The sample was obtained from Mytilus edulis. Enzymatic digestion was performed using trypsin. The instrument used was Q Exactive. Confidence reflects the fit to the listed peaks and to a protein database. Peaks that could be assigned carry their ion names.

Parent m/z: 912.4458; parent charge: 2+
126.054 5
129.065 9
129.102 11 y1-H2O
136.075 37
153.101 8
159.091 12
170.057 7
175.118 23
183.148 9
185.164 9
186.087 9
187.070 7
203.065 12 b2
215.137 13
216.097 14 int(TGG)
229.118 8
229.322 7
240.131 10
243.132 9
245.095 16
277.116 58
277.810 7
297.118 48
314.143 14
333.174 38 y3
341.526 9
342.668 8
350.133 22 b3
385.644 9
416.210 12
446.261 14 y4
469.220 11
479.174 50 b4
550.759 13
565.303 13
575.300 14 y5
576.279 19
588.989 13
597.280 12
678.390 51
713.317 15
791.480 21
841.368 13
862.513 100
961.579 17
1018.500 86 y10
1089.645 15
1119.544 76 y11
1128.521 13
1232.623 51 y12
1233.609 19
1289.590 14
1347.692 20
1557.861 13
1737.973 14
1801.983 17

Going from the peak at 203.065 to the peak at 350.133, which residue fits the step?
Gap of 147.068 observed, consistent with residue mass 147.068 for phenylalanine (F).

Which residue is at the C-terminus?
Lysine, written K.

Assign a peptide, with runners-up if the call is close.
SDFEILTGGDLTEIGEK, probability 0.99

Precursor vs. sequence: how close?
Error -3.6 ppm vs. calculated m/z 912.4491.

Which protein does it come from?
ABC-type glutathione-S-conjugate transporter (MEDL_58074, A0A8S3UR05), residues 708 to 724; it is shared, with other genes numbering 2.